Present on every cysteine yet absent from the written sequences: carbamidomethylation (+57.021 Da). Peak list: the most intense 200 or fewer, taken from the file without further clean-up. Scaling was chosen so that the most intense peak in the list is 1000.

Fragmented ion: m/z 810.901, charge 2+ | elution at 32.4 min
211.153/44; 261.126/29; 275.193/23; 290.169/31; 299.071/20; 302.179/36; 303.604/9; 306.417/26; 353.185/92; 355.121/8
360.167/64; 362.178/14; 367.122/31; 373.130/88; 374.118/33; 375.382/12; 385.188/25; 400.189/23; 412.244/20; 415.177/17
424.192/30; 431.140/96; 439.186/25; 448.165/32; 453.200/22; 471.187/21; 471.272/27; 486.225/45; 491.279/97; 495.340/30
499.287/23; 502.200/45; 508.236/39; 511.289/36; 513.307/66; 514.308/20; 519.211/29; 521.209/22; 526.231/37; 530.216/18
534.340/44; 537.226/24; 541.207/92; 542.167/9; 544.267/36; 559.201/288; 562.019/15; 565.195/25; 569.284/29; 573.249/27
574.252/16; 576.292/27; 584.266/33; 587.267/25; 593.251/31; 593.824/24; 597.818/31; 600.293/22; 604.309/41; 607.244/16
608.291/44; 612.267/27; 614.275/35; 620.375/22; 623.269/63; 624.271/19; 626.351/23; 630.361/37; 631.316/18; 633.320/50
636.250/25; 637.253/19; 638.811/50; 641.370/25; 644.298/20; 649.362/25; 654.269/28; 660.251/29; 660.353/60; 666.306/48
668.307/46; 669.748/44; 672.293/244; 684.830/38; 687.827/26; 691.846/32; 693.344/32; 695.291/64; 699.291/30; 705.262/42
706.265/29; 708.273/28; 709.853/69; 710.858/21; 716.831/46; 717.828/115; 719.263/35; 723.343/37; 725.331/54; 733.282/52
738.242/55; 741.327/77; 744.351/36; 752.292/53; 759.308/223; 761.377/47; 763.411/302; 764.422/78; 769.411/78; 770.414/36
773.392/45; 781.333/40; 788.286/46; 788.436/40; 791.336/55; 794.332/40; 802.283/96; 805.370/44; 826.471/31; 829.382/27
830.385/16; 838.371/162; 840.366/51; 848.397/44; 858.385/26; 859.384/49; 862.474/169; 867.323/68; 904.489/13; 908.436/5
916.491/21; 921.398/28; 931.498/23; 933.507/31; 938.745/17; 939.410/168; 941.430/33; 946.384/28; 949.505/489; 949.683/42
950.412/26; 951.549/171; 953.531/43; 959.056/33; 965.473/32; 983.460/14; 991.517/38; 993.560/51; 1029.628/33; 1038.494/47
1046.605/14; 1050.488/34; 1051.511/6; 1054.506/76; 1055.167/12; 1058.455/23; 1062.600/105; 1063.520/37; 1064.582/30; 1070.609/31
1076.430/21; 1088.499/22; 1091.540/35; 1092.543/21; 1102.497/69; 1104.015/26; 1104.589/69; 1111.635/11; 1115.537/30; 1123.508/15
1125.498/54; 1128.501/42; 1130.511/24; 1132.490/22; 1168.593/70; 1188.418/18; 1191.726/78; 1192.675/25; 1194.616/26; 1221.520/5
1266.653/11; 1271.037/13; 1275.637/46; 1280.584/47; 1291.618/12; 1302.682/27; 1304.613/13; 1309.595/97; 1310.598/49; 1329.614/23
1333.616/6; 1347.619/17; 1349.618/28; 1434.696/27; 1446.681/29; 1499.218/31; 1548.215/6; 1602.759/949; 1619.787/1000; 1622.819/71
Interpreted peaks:
- y4+, 534.34
- y5+, 649.36
- y6+, 763.41
- y7+, 862.47
- y8+, 949.51
- y9+, 1062.60
- y11++, 660.35
- y12+, 1434.70
- b4+, 431.14
- b5+, 559.20
- b6+, 672.29
- b7+, 759.31
- b8+, 858.39
- b12+, 1347.62
- b13+, 1446.68
- y8-H2O+, 931.50
- y11-NH3+, 1302.68
- y13-H2O++, 773.39
- b5-NH3+, 542.17
- b6-H2O+, 654.27
- b8-H2O+, 840.37
- b12-H2O+, 1329.61
- a8+, 830.39
- int(EDE), 374.12
Putative peptide: GEDEQLSVNDFIVR
ID confidence: 99%
Mods: none
Calculated monoisotopic mass: 1619.7791 Da
Share of listed intensity explained: 22%

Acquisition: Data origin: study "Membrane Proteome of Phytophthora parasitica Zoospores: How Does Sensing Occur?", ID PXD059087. Material from Phytophthora nicotianae was analysed. Recorded for this sample: material: zoospore flagella membrane fraction; time: zoospore stage; medium: V8 liquid medium, then 2% water agar for 7 days, zoospores released in water; extract: membrane-enriched (Mem-PER), SDS-PAGE gel band in-gel tryptic digest. Peptides were produced with trypsin as the protease. Note that the instrument was timsTOF Pro.